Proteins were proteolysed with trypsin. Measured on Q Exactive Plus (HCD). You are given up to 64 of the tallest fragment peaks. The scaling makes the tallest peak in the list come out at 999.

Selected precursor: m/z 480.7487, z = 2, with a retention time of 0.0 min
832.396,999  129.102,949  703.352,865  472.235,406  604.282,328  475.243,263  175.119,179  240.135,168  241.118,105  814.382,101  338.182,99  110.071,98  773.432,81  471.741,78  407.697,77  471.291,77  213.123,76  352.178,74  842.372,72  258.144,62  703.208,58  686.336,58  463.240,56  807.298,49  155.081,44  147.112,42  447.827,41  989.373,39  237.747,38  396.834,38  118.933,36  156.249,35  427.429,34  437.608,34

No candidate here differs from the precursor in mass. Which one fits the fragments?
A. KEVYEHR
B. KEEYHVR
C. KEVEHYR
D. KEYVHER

C (KEVEHYR).

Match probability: 0.99
Labelled peaks:
110.07 imm(H)
175.12 y1
240.14 b2-H2O
241.12 b2-NH3
258.14 b2
338.18 y2
352.18 y5^2
407.70 y6-H2O^2
471.74 precursor-H2O^2
472.24 precursor-NH3^2
475.24 y3
604.28 y4
703.35 y5
814.38 y6-H2O
832.40 y6